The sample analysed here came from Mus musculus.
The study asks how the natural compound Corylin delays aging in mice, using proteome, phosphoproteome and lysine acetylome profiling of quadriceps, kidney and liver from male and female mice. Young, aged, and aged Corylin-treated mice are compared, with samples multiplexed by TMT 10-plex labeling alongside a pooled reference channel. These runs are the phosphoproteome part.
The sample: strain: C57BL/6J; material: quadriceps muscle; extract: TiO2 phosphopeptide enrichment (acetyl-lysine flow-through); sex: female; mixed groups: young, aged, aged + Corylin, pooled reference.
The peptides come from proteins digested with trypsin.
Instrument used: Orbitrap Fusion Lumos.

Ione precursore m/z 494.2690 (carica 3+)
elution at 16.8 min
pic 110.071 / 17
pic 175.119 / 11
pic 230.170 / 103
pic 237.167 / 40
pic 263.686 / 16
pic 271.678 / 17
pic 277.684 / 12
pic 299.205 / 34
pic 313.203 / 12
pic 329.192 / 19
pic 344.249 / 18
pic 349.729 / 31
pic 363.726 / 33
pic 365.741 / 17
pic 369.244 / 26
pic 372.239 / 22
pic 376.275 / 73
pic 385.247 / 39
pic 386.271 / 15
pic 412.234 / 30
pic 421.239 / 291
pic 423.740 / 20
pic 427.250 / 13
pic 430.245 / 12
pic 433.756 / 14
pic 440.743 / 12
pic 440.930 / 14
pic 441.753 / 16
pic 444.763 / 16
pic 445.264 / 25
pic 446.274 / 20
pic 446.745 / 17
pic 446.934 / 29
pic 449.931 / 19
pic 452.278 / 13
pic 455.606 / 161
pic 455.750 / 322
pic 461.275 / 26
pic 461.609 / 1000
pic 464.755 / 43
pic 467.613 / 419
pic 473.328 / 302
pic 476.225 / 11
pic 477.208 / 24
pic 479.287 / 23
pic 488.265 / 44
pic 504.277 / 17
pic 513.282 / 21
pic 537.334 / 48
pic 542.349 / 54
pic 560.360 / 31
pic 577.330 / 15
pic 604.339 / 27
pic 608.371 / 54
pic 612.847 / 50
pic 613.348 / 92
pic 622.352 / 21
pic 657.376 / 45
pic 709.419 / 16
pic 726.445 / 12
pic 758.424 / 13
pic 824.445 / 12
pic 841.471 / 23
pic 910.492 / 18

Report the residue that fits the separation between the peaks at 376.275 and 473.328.
The residue mass of proline (P) is 97.053, which matches the gap of 97.053.

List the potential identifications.
[+229.1629]-RPAATDS[+79.9663]PK[+229.1629] (prob. 99%)

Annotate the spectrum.
230.170 → cleaved tag
237.167 → y2++
271.678 → y3-H3PO4++
277.684 → b3++
313.203 → b4++
329.192 → y4-H3PO4++
363.726 → b5++
376.275 → y1
386.271 → b1
412.234 → b6-H2O++
421.239 → b6++
455.750 → b7-H3PO4++
461.609 → prec-H3PO4+++
473.328 → y2
488.265 → prec-H2O+++
504.277 → b8-H3PO4++
537.334 → b3-NH3
542.349 → y3-H3PO4
608.371 → b4-NH3
657.376 → y4-H3PO4
709.419 → b5-NH3
726.445 → b5
758.424 → y5-H3PO4
824.445 → b6-NH3
841.471 → b6
910.492 → b7-H3PO4

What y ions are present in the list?
y1 and y2.

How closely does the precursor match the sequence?
Calculated m/z 494.2690 implies an error of 0.0 ppm.

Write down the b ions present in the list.
b1, b3, b4, b5 and b6.

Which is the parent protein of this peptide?
Btk-PH-domain binding protein (Mllt1, Q9ERL0), residues 278 to 286.